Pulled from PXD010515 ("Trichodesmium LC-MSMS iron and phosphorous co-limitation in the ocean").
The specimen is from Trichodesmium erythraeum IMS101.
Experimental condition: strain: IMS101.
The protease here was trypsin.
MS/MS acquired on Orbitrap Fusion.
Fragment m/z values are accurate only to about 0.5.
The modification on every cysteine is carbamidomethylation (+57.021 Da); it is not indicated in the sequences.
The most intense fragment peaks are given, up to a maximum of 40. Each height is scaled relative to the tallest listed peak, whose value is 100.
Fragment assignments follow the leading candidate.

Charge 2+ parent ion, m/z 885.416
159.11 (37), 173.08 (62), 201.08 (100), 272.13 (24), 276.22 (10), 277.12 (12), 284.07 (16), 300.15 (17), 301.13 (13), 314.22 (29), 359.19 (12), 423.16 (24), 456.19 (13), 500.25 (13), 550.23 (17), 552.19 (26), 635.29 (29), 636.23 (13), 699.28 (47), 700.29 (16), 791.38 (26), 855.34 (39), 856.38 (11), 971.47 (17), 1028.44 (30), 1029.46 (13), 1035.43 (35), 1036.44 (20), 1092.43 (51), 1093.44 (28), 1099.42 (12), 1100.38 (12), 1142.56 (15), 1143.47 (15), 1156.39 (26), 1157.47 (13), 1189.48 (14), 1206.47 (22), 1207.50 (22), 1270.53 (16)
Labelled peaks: [(276.22, "y2"), (423.16, "y3"), (552.19, "y4"), (699.28, "y5"), (855.34, "y7"), (1099.42, "y9"), (550.23, "y9 2+"), (1156.39, "y10"), (1270.53, "y11"), (201.08, "b2"), (314.22, "b3"), (500.25, "b4"), (173.08, "a2"), (159.11, "Imm-W"), (700.29, "y5 iso1"), (856.38, "y7 iso1"), (1157.47, "y10 iso1")]
Best candidate: TVIWNGPM[Oxidation]GVFEM[Oxidation]EK [confident, 99%]
Formula: C79H120N18O24S2 | Explained intensity: 52% | Taxon: Trichodesmium erythraeum | Measured neutral mass: 1768.817 Da | Order not shown by the fragments: T1-V2, P7-M8, G9-V10, E14-K15